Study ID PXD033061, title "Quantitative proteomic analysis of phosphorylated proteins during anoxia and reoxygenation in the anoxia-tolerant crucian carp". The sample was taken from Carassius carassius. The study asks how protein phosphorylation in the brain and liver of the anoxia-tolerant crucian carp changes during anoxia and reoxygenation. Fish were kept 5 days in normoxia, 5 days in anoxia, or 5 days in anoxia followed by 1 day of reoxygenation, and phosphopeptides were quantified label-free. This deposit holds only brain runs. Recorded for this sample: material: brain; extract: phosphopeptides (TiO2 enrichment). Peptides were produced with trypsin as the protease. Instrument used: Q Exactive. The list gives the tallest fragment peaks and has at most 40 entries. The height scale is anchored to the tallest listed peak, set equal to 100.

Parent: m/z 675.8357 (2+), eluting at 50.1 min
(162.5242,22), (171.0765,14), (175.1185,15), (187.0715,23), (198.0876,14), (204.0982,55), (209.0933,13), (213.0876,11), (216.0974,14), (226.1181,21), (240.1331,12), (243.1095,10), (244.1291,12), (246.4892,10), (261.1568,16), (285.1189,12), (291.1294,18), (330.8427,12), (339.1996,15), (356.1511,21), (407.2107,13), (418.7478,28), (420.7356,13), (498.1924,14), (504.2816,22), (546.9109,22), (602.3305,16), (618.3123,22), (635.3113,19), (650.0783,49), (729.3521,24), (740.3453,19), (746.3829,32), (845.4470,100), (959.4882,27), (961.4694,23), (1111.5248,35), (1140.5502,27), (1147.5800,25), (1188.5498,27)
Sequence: DKLFNQVNTSAN - confident, 99%
Monoisotopic mass: 1349.6575 Da
Annotation: b_7 (845.4470) | y_2 (204.0982) | b_6 (746.3829) | b_8 (959.4882) | b_10 (1147.5800) | b_6-NH3 (729.3521) | y_2-NH3 (187.0715) | b_4 (504.2816) | b_2-H2O (226.1181) | y_3 (291.1294) | b_3-H2O (339.1996) | int. NT (216.0974) | int. NT-H2O (198.0876) | b_2 (244.1291) | int. NQ (243.1095)